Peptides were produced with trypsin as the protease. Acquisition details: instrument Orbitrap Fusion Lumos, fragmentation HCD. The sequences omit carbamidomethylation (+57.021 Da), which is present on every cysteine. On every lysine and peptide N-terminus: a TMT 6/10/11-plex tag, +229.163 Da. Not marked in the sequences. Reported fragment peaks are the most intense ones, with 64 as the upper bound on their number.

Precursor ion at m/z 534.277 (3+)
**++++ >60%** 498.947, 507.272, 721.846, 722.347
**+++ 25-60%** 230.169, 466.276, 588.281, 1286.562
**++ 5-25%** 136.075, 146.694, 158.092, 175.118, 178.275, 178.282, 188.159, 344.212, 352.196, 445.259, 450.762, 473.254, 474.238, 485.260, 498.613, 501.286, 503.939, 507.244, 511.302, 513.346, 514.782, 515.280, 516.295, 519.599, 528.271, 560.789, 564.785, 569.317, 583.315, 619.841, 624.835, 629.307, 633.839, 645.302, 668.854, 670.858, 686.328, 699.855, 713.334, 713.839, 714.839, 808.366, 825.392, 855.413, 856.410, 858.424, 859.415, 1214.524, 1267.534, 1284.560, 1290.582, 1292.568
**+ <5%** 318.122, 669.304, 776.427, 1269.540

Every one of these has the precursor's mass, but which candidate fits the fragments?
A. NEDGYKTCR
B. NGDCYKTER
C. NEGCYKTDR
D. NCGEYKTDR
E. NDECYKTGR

Answer: A

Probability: 99%
Ions assigned: imm(Y) (136.075); y1-NH3 (158.092); y1 (175.118); tag ion (230.169); y2-NH3 (318.122); b1 (344.212); a2 (445.259); b2 (473.254); y6++ (507.272); precursor-H2O+++ (528.271); y7++ (564.785); b6++ (583.315); b3 (588.281); b7-H2O++ (624.835); y8++ (629.307); b7++ (633.839); b4 (645.302); y4-NH3 (776.427); b5 (808.366)